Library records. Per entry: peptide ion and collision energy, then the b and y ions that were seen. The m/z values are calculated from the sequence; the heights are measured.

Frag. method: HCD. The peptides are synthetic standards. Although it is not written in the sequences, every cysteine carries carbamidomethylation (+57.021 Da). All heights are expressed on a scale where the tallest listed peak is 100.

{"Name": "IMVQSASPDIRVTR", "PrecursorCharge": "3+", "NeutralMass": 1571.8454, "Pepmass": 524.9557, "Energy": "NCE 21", "msms": [[245.132, 35, "b2"], [322.714, 18, "y5²⁺"], [344.200, 10, "b3"], [428.754, 4, "y7²⁺"], [472.259, 11, "b4"], [507.788, 16, "y9²⁺"], [551.304, 50, "y10²⁺"], [559.291, 2, "b5"], [615.333, 64, "y11²⁺"], [664.868, 100, "y12²⁺"], [730.388, 16, "y13²⁺"], [929.440, 4, "b9"]]}

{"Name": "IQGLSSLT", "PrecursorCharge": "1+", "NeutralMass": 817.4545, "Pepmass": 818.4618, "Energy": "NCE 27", "msms": [[120.066, 4, "y1"], [233.150, 7, "y2"], [242.150, 40, "b2"], [299.171, 100, "b3"], [407.214, 10, "y4"], [412.255, 52, "b4"], [499.287, 78, "b5"], [577.319, 16, "y6"], [586.320, 44, "b6"], [699.404, 57, "b7"], [705.378, 10, "y7"]]}

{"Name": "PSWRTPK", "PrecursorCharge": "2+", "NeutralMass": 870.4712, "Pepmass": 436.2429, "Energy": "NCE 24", "msms": [[147.113, 19, "y1"], [185.092, 24, "b2"], [244.166, 19, "y2"], [314.664, 4, "b5²⁺"], [363.190, 7, "b6²⁺"], [387.716, 11, "y6²⁺"], [501.314, 7, "y4"], [527.273, 4, "b4"], [628.320, 15, "b5"], [687.394, 57, "y5"], [774.426, 100, "y6"]]}

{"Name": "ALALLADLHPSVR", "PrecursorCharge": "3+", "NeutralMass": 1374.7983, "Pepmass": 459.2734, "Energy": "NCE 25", "msms": [[175.119, 2, "y1"], [185.128, 46, "b2"], [256.166, 19, "b3"], [298.169, 3, "y5²⁺"], [354.711, 7, "y6²⁺"], [361.219, 1, "y3"], [369.250, 7, "b4"], [412.225, 6, "y7²⁺"], [447.743, 32, "y8²⁺"], [458.272, 32, "y4"], [482.334, 1, "b5"], [504.285, 65, "y9²⁺"], [560.827, 37, "y10²⁺"], [595.331, 15, "y5"], [596.346, 100, "y11²⁺"], [652.888, 2, "y12²⁺"], [708.415, 7, "y6"], [823.442, 10, "y7"], [894.479, 13, "y8"], [1007.563, 5, "y9"]]}

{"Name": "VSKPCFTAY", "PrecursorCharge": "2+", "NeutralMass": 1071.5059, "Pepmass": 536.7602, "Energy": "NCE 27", "msms": [[182.081, 100, "y1"], [187.108, 14, "b2"], [253.118, 49, "y2"], [315.203, 4, "b3"], [354.166, 4, "y3"], [360.181, 1, "b6²⁺"], [410.705, 11, "b7²⁺"], [446.223, 6, "b8²⁺"], [501.234, 2, "y4"], [572.286, 4, "b5"], [661.265, 1, "y5"], [719.354, 11, "b6"], [758.318, 25, "y6"], [820.402, 33, "b7"], [886.413, 29, "y7"], [891.439, 47, "b8"], [973.445, 44, "y8"]]}

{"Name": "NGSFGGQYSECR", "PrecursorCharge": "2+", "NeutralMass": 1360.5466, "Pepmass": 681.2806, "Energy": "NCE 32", "msms": [[172.072, 30, "b2"], [175.119, 10, "y1"], [259.104, 16, "b3"], [335.150, 19, "y2"], [464.192, 7, "y3"], [551.224, 34, "y4"], [552.232, 7, "y9²⁺"], [595.748, 2, "y10²⁺"], [714.288, 38, "y5"], [842.346, 14, "y6"], [899.368, 34, "y7"], [956.389, 100, "y8"], [1103.458, 51, "y9"], [1190.490, 11, "y10"]]}

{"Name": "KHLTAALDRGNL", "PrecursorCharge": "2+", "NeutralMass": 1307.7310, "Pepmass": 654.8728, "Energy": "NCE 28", "msms": [[266.161, 23, "b2"], [379.245, 17, "b3"], [459.267, 7, "y4"], [480.293, 4, "b4"], [503.793, 2, "b9²⁺"], [532.304, 1, "b10²⁺"], [551.330, 5, "b5"], [574.294, 4, "y5"], [589.325, 5, "b11²⁺"], [590.825, 100, "y11²⁺"], [622.367, 3, "b6"], [687.378, 6, "y6"], [735.451, 2, "b7"], [758.416, 13, "y7"], [829.453, 16, "y8"], [850.478, 2, "b8"], [930.500, 44, "y9"], [1043.584, 49, "y10"], [1180.643, 6, "y11"]]}

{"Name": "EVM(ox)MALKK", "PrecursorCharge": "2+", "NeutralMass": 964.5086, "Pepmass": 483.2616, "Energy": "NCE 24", "msms": [[147.113, 58, "y1"], [229.118, 33, "b2"], [275.208, 36, "y2"], [369.206, 67, "y6²⁺"], [376.154, 15, "b3"], [388.292, 27, "y3"], [418.740, 36, "y7²⁺"], [459.329, 44, "y4"], [507.194, 4, "b4"], [578.231, 15, "b5"], [590.369, 74, "y5"], [691.315, 9, "b6"], [737.405, 100, "y6"], [819.410, 6, "b7"], [836.473, 2, "y7"]]}

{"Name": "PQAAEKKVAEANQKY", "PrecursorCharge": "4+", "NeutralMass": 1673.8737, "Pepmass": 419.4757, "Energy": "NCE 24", "msms": [[182.081, 80, "y1"], [226.119, 40, "b2"], [276.642, 15, "y4²⁺"], [297.156, 20, "b3"], [310.176, 25, "y2"], [312.161, 10, "y5²⁺"], [351.529, 25, "b10³⁺"], [368.193, 20, "b4"], [375.208, 55, "b11³⁺"], [377.216, 5, "b7²⁺"], [413.223, 35, "b12³⁺"], [426.751, 10, "b8²⁺"], [438.235, 35, "y3"], [455.909, 5, "b13³⁺"], [460.249, 5, "y12³⁺"], [462.269, 20, "b9²⁺"], [483.928, 10, "y13³⁺"], [497.235, 15, "b5"], [498.607, 100, "b14³⁺"], [526.614, 5, "y14³⁺"], [526.790, 45, "b10²⁺"], [552.278, 50, "y4"], [562.309, 35, "b11²⁺"], [619.330, 15, "b12²⁺"], [623.315, 20, "y5"], [625.330, 5, "b6"], [683.360, 10, "b13²⁺"]]}

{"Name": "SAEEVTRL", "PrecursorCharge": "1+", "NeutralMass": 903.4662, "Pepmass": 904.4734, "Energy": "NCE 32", "msms": [[159.076, 18, "b2"], [288.119, 36, "b3"], [288.203, 12, "y2"], [389.251, 16, "y3"], [417.162, 100, "b4"], [488.319, 54, "y4"], [516.230, 24, "b5"], [617.362, 57, "y5"], [773.379, 46, "b7"]]}